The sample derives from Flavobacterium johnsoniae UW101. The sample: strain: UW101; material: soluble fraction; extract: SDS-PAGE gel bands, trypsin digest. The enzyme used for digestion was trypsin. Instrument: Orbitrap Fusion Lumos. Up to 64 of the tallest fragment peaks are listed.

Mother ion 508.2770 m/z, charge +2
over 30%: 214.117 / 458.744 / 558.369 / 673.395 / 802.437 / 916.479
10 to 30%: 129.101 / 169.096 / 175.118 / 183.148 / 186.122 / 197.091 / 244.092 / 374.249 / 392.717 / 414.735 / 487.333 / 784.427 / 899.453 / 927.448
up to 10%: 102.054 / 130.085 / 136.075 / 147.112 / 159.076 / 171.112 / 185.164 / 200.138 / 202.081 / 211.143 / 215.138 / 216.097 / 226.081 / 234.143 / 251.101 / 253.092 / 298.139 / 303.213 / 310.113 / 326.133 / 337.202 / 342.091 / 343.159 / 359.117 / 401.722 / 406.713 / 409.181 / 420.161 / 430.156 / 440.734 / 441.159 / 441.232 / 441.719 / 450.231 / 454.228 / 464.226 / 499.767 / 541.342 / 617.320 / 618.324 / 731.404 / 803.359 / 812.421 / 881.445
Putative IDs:
* VNEDALAKR, probability 0.99
Monoisotopic mass: 1014.5458 Da | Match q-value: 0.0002 | Source protein: Peptidase S8/S53 domain-containing protein (Fjoh_3058, A5FFE9) | Order not fixed by the main ion series: none
Peak annotations: 102.05 (immonium E) | 175.12 (y1) | 186.12 (a2) | 197.09 (b2-NH3) | 200.14 (int(AK)) | 214.12 (b2) | 216.10 (int(NE-CO)) | 226.08 (int(NE-H2O)) | 244.09 (int(NE)) | 303.21 (y2) | 326.13 (b3-NH3) | 337.20 (y6 2+) | 343.16 (b3) | 359.12 (int(NED)) | 374.25 (y3) | 392.72 (y7-H2O 2+) | 401.72 (y7 2+) | 430.16 (int(NEDA)) | 441.16 (b4-NH3) | 450.23 (y8-NH3 2+) | 458.74 (y8 2+) | 487.33 (y4) | 499.77 (parent-NH3 2+) | 541.34 (y5-NH3) | 558.37 (y5) | 673.40 (y6) | 784.43 (y7-H2O) | 802.44 (y7) | 899.45 (y8-NH3) | 916.48 (y8)